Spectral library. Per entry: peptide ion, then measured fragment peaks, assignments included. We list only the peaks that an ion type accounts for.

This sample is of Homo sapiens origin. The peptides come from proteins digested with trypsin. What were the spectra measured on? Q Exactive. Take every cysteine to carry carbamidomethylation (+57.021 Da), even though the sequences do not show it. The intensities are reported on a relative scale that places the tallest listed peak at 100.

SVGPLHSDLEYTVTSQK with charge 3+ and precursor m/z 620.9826
129.102|4 y1-H2O / 136.076|11 immonium Y / 147.113|3 y1 / 155.082|2 int(GP) / 159.113|37 a2 / 173.129|2 int(TV-CO) / 187.107|7 b2 / 201.124|4 int(TV) /
215.140|2 int(LE-CO) / 237.124|4 int(YT-CO) / 243.134|2 int(LE) / 247.108|1 int(YT-H2O) / 258.144|6 y2-NH3 / 265.118|3 int(YT) / 275.171|2 y2 / 362.205|15 y3 /
405.224|6 int(GPLH) / 463.251|50 y4 / 562.321|42 y5 / 663.367|77 y6 / 826.424|74 y7 / 837.921|71 y15++ / 1270.615|100 y11
P(correct): 99%

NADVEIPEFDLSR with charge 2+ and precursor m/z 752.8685
186.087|3 b2 / 301.114|3 b3 / 375.235|2 y3 / 529.227|3 b5 / 863.425|100 y7 / 976.511|26 y8 / 1105.556|41 y9 / 1204.627|20 y10 /
1319.645|22 y11
P(correct): 99%

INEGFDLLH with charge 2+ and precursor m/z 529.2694
120.081|6 immonium F / 156.077|35 y1 / 211.108|11 b2-NH3 / 216.098|3 int(NE-CO) / 226.082|3 int(NE-H2O) / 228.135|19 b2 / 244.092|9 int(NE) / 251.151|6 y2-H2O /
269.161|24 y2 / 301.114|3 int(NEG) / 320.126|12 int(GFD) / 340.153|3 b3-NH3 / 357.177|3 b3 / 382.243|17 y3 / 433.208|9 int(GFDL) / 497.273|21 y4 /
701.364|77 y6 / 830.409|53 y7 / 944.448|100 y8
P(correct): 99%